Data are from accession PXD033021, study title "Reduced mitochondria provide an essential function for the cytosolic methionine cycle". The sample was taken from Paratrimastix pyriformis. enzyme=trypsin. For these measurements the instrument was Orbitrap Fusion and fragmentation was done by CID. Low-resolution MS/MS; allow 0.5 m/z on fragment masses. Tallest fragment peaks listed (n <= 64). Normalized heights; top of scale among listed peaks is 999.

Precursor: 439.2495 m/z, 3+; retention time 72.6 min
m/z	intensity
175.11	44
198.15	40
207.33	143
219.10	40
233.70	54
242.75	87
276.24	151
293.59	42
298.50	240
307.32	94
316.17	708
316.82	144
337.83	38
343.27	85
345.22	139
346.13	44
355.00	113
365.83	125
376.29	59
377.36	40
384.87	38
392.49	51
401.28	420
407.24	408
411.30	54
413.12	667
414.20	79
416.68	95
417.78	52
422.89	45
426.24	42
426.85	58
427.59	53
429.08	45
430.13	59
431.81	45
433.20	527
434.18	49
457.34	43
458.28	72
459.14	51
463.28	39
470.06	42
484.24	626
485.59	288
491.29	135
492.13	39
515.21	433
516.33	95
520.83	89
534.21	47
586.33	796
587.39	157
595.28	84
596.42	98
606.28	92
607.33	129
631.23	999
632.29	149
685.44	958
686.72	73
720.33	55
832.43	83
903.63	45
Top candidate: (+229.16)-LGDAVFAHTR
Estimated confidence: very high, 99%
Calculated mass: 1314.7247 Da | Matched intensity: 70% | Cleavages seen: 7 of 9 | Order not shown by the fragments: L1-D3
Fragment annotation: y1 +R (175.11); y2 +T (276.24); y3 +H (413.12); y3^2 (207.33); y4 +A (484.24); y4^2 (242.75); y5 +F (631.23); y5^2 (316.17); y6^2 +V (365.83); y7^2 +A (401.28); b3 +(+229.16)-LGD (515.21); b4 +A (586.33); b5 +V (685.44); b6 +F (832.43); b6^2 (416.68); b7 +A (903.63); b8^2 +H (520.83); y5-18^2 (307.32); b1 or b5^2 (343.27); p-18^3 (433.20); y3 iso1 (414.20); b3 iso1 (516.33); b4 iso1 (587.39); y5 iso1 (632.29)